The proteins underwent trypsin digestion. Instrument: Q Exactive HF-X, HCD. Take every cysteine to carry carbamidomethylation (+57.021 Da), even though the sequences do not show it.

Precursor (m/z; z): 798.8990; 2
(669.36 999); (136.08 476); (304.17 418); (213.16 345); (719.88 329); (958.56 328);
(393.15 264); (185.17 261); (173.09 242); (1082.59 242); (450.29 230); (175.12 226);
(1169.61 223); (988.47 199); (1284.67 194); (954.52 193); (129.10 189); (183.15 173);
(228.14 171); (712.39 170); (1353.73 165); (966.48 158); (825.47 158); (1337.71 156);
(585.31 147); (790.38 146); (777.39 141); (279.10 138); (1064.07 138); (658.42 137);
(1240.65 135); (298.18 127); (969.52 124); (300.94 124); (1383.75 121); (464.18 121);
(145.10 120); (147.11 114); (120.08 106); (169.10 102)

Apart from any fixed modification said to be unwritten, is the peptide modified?
Yes, list carbamylation on the N-terminus.

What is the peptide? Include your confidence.
(carb)-DTPASQELFDKFR (85%)

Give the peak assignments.
immonium F (120.08) | y1 (175.12) | y3 (450.29) | y9^2 (585.31) | y11^2 (669.36) | y5 (712.39) | y12^2 (719.88) | precursor-17^2 (790.38) | y6 (825.47) | y7 (954.52) | y9 (1169.61) | y10 (1240.65) | y11 (1337.71)

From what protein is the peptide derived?
UPF0342 protein BTBSAS_90085 (yheA, A0A1D2L2L8, Brochothrix thermosphacta), residues 34 to 46.

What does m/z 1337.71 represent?
That's y11 at m/z 1337.71, in other words the last 11 residues (PASQELFDKFR), charge 1+.